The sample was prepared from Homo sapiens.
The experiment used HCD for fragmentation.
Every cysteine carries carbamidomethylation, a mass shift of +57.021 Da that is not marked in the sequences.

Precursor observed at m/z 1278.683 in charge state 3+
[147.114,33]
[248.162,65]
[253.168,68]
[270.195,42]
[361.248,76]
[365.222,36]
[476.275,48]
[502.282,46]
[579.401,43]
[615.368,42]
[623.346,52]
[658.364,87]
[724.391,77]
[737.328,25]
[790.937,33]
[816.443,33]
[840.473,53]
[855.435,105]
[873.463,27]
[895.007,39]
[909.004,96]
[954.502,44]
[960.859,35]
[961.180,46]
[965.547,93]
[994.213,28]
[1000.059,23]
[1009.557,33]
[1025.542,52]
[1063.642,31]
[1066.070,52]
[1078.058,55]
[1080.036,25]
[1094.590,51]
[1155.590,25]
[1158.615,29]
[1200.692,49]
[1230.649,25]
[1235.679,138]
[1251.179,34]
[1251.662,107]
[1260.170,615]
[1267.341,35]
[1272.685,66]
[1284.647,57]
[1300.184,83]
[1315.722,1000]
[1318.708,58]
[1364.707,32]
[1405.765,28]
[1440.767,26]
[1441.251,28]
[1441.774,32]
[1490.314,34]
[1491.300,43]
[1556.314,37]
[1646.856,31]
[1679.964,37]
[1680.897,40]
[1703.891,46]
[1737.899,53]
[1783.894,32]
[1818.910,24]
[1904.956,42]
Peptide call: LRPVLPTQSAHDPPAVHLSNGPGQEPIAVMTFDLTK [0.99]
Molecular formula: C171H273N47O51S
Theoretical neutral mass: 3832.9934 Da
Bond coverage: 21 of 35
Protein's organism: Homo sapiens
Measured neutral mass: 3833.027 Da
Order not shown by the fragments: L1-R2, P3-L5, P6-A10, P13-A15, S19-N20, P22-E25, P26-I27
What each peak is:
- 147.114: y1
- 248.162: y2
- 361.248: y3
- 476.275: y4
- 623.346: y5
- 724.391: y6
- 855.435: y7
- 954.502: y8
- 1025.542: y9
- 1235.679: y11
- 1646.856: y15
- 1703.891: y16
- 1904.956: y18
- 1078.058: y20^2+
- 1260.170: y24^2+
- 270.195: b2
- 579.401: b5
- 1063.642: b10
- 1200.692: b11
- 1315.722: b12
- 658.364: b12^2+
- 790.937: b15^2+
- 840.473: b16^2+
- 909.004: b17^2+
- 965.547: b18^2+
- 1094.590: b21^2+
- 1300.184: b25^2+
- 1440.767: b28^2+
- 1490.314: b29^2+
- 253.168: b2-NH3
- 1000.059: b19-H2O^2+
- 1272.685: p-H2O^3+
- 365.222: internal-PPAV
- 502.282: internal-PPAVH
- 615.368: internal-PPAVHL